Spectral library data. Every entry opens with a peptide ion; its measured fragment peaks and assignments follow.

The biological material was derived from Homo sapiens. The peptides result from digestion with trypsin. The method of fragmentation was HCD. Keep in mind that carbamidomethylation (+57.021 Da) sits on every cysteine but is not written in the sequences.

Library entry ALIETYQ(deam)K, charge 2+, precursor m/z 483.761
110.0713 3
120.0809 6
122.0731 1
122.0812 22
129.0540 4
129.1023 15 y1-H2O
130.0861 6 y1-NH3
136.0756 10 immonium Y
147.1128 11 y1
154.0491 1
157.1334 79 a2
171.0759 3
175.1189 3
185.1282 33 b2
186.0871 1
189.0865 9
197.1270 3
199.1803 13 internal LI-CO
201.1225 2
206.0295 3
213.0861 3 internal ET-H2O
215.1390 12 internal IE-CO
217.0818 9
227.1739 3 internal LI
231.0965 4 internal ET
237.1221 4 internal TY-CO
240.1326 4
241.0808 1
243.1335 11 internal IE
258.1441 10 y2-H2O
260.1964 3
265.1175 5 internal TY
276.1550 13 y2
293.1113 5 internal YQ(deam)
298.2097 3 b3
326.1693 4 internal IET-H2O
344.1816 7 internal IET
349.1473 2
376.1470 4 internal ETY-H2O
382.6926 4 y6-H2O^2
391.6998 6 y6^2
394.1597 4 internal ETY
423.2589 3
439.2175 14 y3
453.9717 3
489.2336 3
523.2008 3 internal ETYQ(deam)
528.2992 1 b5
540.2654 39 y4
560.2896 2
570.3210 1
608.3425 11
616.3027 4
616.8254 3
634.3195 6
636.2817 2
651.2988 18 y5-H2O
659.3629 3
669.3076 63 y5
707.4109 3
708.8652 1
764.3835 6 y6-H2O
782.3915 100 y6
895.4763 4 y7
Reliability: 99%

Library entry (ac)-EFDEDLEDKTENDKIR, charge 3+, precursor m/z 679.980
101.0711 2
102.0551 22 immonium E
103.0543 5
104.0525 2
110.0714 2
120.0808 100 immonium F
129.1021 15
136.0755 13
144.0652 14 a1
147.1127 4
172.0602 18 b1
175.1186 17 y1
185.1648 1
192.1025 2
201.1233 10 internal DL-CO
217.0816 5 internal DE-CO
217.0977 3
226.1179 4
227.0651 2 internal DE-H2O
229.1181 5 internal DL
235.1080 10 internal FD-CO
237.1229 3
243.1332 2 internal LE
244.1302 4 internal DK
245.0764 13 internal DE
246.1559 5
263.1023 17 internal FD
288.2022 7 y2
304.1285 3
319.1282 2 b2
358.1607 3 internal EDL
360.1035 12 internal DED
392.1439 3 internal FDE
416.2957 10 y3
473.1887 2 internal DEDL
502.2785 5 y8^2
507.1694 7 internal FDED
531.3225 2 y4
559.7944 7 y9^2
615.3102 6 y10-H2O^2
624.3109 4 y10^2
645.3646 5 y5
671.8459 1 y11-H2O^2
681.8557 1
729.8518 3 y12-NH3^2
738.3693 7 y12^2
774.4050 5 y6
793.8813 5 y13-H2O^2
794.3787 8 y13-NH3^2
802.8889 11 y13^2
851.3973 1 y14-H2O^2
851.8925 2 y14-NH3^2
860.4047 16 y14^2
861.3948 5
875.4571 15 y7
925.4260 2 y15-NH3^2
933.9300 8 y15^2
955.4431 3
1003.5440 5 y8
1095.4431 4
1113.4469 1
1118.5872 7 y9
1119.5708 5
1247.6038 4 y10
Reliability: 99%

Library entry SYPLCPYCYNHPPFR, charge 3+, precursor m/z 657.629
101.0714 12
110.0717 53 immonium H
120.0811 30 immonium F
129.0661 10
129.1026 9
133.0433 10 immonium C(cam)
136.0757 17 immonium Y
146.0926 10
175.1188 15 y1
178.0535 9
183.1494 55 internal PL-CO
211.1443 32 internal PL
223.1078 97 a2
239.1144 5
240.0980 23
251.1028 14 b2
257.1251 11
258.6500 8 y4^2
260.0411 5
272.1721 5
274.1876 5
322.1870 30 y2
341.1456 4
343.1805 5
371.1750 40 internal PLC
419.2405 5 y3
421.1531 4 internal CPY
504.5503 4
516.2918 66 y4
556.7936 10
565.8040 18
574.2624 92 y13^3
599.8254 4
600.3259 10
627.2783 14 y9^2
648.3422 5
651.6808 5
652.0161 16
652.6000 27
652.8484 11
653.3510 16 y5
675.8063 100 y10^2
706.8721 5
745.3841 5
746.8120 10
747.3093 26 y11-NH3^2
755.8210 92 y11^2
756.7419 12
767.3971 8 y6
778.9315 9
790.4291 19
807.9431 5
812.3645 23 y12^2
835.3141 9 internal PYCYNH
857.9623 8
860.8899 48 y13^2
861.3925 56 y13^2+i
930.4532 11 y7
993.5402 60
995.3462 10
1090.4877 9 y8
1205.4888 8
1350.6062 18 y10
1351.5988 20 y10+i
Reliability: 99%

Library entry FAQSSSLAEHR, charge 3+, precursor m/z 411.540
110.0717 14 immonium H
120.0807 100 immonium F
120.0890 4
122.0810 4
129.1022 40
130.0864 21
132.0656 4
136.0755 84
147.1124 9
159.1127 6
173.1282 9
175.1187 45 y1
191.1175 28 a2
202.0861 6
212.1054 4 y3-H2O^2
219.1129 7 b2
235.1429 44
248.1589 8
251.1494 16
263.1384 6
265.1175 9
272.1707 8
293.1123 5
312.1773 44 y2
313.1748 6 y5^2
321.1212 18
327.0771 39
338.1824 4
350.1449 5
351.1746 8
355.1229 7
369.1244 25
369.2218 24
380.2272 6
397.6963 6
400.7338 19
433.9781 9
435.2363 6
441.2187 21 y3
454.2039 5
456.2510 34
462.2190 5
465.2544 39
472.2339 6
472.7245 5
479.6956 5
484.2306 4
498.7466 9 y9-H2O^2
512.2582 51 y4
526.2281 7
534.7448 5
535.2434 15
543.7468 19
546.7865 48
548.2433 6
557.2562 7
565.7599 16
566.7749 5
625.3380 9 y5
712.3740 19 y6
765.3925 6
799.4031 16 y7
800.4618 32
886.4319 16 y8
Reliability: 90%